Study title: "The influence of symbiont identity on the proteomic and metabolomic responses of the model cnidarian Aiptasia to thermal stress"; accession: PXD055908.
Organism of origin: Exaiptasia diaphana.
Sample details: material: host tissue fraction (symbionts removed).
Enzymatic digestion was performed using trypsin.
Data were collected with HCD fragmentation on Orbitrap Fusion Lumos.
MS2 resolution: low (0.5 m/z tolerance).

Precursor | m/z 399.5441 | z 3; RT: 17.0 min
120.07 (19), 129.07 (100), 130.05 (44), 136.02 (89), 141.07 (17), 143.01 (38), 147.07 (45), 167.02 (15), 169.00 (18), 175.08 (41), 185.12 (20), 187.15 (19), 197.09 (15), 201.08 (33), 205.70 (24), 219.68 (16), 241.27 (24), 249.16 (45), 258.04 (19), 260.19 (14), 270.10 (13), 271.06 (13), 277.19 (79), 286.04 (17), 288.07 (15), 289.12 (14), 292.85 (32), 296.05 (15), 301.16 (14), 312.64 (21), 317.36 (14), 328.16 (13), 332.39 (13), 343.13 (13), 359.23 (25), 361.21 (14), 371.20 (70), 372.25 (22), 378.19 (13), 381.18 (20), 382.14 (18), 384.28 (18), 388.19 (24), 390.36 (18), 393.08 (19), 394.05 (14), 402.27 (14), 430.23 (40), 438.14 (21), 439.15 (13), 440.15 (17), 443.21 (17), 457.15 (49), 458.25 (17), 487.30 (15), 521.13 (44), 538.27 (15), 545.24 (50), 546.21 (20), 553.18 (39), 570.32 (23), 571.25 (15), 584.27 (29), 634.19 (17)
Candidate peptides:
* GSRHDVDAALR: 0.99
Chemical formula: C48H81N19O17; Calculated monoisotopic mass: 1195.6058 Da; Error: +3.9 ppm; Share of listed intensity explained: 25%; Source protein: Uncharacterized protein (A0A913YK56)
Fragment ions: 175.08 = y1; 219.68 = b4++; 270.10 = y2-H2O; 277.19 = b5++; 288.07 = y2; 301.16 = b3; 359.23 = y3; 384.28 = b7++; 430.23 = y4; 438.14 = b4; 545.24 = y5; 546.21 = y5 isotope; 553.18 = b5; 570.32 = y10++